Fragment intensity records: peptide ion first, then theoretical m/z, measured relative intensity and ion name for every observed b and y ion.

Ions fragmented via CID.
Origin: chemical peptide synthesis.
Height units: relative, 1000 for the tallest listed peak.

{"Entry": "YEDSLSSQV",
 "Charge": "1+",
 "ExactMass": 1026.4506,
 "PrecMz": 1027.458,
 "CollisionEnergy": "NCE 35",
 "peak_list": [[293.113,10,"b2"],[333.177,20,"y3"],[408.140,130,"b3"],[420.209,60,"y4"],[495.172,80,"b4"],[533.293,60,"y5"],[608.256,300,"b5"],[620.325,60,"y6"],[695.288,230,"b6"],[735.352,90,"y7"],[782.320,290,"b7"],[864.395,30,"y8"],[910.379,1000,"b8"]]}

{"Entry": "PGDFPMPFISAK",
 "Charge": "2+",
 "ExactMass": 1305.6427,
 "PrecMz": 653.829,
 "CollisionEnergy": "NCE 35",
 "peak_list": [[270.108,230,"b3"],[305.182,40,"y3"],[417.177,240,"b4"],[418.266,50,"y4"],[514.230,30,"b5"],[519.278,30,"y9^2+"],[565.334,10,"y5"],[645.270,90,"b6"],[662.387,140,"y6"],[793.428,80,"y7"],[889.391,30,"b8"],[890.480,1000,"y8"],[1002.475,50,"b9"],[1037.549,100,"y9"],[1089.507,10,"b10"],[1152.576,50,"y10"],[1160.544,20,"b11"],[1209.597,60,"y11"]]}

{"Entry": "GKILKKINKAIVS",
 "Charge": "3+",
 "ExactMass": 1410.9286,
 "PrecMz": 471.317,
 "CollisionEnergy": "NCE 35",
 "peak_list": [[186.124,119,"b2"],[205.118,36,"y2"],[299.208,48,"b3"],[334.745,48,"b6^2+"],[372.734,12,"y7^2+"],[389.239,12,"y4"],[391.287,71,"b7^2+"],[412.292,60,"b4"],[436.782,1000,"y8^2+"],[448.308,36,"b8^2+"],[500.829,36,"y9^2+"],[512.355,107,"b9^2+"],[540.387,36,"b5"],[547.874,167,"b10^2+"],[557.371,250,"y10^2+"],[604.416,452,"b11^2+"],[613.913,464,"y11^2+"],[631.377,48,"y6"],[653.950,464,"b12^2+"],[668.482,24,"b6"],[744.461,36,"y7"]]}

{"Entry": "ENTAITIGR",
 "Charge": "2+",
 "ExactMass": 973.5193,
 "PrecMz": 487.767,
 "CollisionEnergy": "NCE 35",
 "peak_list": [[232.140,220,"y2"],[244.093,30,"b2"],[345.224,140,"y3"],[366.224,20,"y7^2+"],[416.178,40,"b4"],[446.272,1000,"y4"],[529.262,60,"b5"],[559.356,280,"y5"],[630.393,100,"y6"],[731.441,60,"y7"],[743.393,10,"b7"]]}